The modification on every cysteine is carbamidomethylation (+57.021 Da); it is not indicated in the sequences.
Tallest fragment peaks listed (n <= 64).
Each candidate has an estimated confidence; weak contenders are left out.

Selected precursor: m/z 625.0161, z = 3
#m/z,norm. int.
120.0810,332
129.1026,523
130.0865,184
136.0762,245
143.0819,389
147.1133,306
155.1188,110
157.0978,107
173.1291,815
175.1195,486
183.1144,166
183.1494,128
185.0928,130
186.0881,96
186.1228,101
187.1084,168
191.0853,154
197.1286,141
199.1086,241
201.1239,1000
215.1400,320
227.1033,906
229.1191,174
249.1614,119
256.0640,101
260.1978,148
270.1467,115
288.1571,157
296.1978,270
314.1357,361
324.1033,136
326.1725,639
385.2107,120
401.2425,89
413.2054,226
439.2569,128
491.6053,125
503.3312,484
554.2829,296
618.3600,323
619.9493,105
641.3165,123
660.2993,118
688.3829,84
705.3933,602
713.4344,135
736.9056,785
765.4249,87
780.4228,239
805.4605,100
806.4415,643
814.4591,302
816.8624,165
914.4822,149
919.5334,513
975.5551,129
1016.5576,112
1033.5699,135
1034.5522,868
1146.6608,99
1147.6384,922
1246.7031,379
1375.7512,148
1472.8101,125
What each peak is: 175.1195 [y1], 503.3312 [y4], 618.3600 [y5], 705.3933 [y6], 806.4415 [y7], 919.5334 [y8], 1034.5522 [y9], 1147.6384 [y10], 1246.7031 [y11], 1375.7512 [y12], 688.3829 [y12^2], 1472.8101 [y13], 736.9056 [y13^2], 780.4228 [y14^2], 201.1239 [b2], 401.2425 [b4], 183.1144 [b2-18], 296.1978 [b3-18], 173.1291 [a2], 157.0978 [int(SP-28)], 185.0928 [int(SP)], 197.1286 [int(LT-18)], 199.1086 [int(PE-28)], 215.1400 [int(LT)], 227.1033 [int(PE)], 229.1191 [int(EV)], 270.1467 [int(SLS-18)], 288.1571 [int(SLS)], 314.1357 [int(SPE)], 326.1725 [int(PEV)], 385.2107 [int(SLSP)], 413.2054 [int(SPEV)], 439.2569 [int(PEVL)], 554.2829 [int(PEVLD)]
Interpretation: LSLSPEVLDLTSN[Deamidated]SLKR
Posterior probability: 0.99
Calculated monoisotopic mass: 1872.0204 Da; Mass error: +3.2 ppm; Share of listed intensity explained: 72%; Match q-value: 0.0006; Protein match: Laminin subunit alpha-3 (LAMA3, Q16787); Organism: Homo sapiens; Measured neutral mass: 1872.026 Da

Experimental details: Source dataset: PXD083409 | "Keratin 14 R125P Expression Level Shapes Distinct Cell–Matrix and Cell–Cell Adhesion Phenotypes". The biological source of the sample is Homo sapiens. Conditions of this sample: material: integrin adhesion complexes from keratinocytes; time: 72 h culture; extract: DTBP-crosslinked integrin adhesion complex isolation, in-gel trypsin digestion. Proteolysis: trypsin. Data acquired on Q Exactive HF.